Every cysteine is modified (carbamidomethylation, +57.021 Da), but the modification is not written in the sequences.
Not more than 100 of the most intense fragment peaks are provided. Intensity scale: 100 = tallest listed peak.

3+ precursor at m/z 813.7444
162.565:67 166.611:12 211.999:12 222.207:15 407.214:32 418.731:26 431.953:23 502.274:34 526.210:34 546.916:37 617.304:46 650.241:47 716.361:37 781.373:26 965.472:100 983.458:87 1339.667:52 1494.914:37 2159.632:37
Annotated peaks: 502.274 [y4], 617.304 [y5 +D], 716.361 [y6 +V], 407.214 [y7 2+ +P], 526.210 [b5], 983.458 [b9], 1339.667 [b12 +LKD]
Rank 1: [-17.0265]-QALDDMLNVLKDVSTPVDVNNR (strong)
Modifications: cyclisation to pyroglutamate on the N-terminus; Chemical formula: C103H171N29O37S; Monoisotopic mass: 2438.2111 Da; Bond coverage: 7 of 21; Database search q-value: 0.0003; From protein: T-complex protein 1 subunit gamma (cct3, A0A6P6R3A0); Neutral mass: 2438.211 Da

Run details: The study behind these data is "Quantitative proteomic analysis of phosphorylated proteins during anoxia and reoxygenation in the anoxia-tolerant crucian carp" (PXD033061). The origin of the sample is Carassius carassius. The sample: material: brain; extract: phosphopeptides (TiO2 enrichment). Protein cleavage by trypsin. Which instrument? Q Exactive.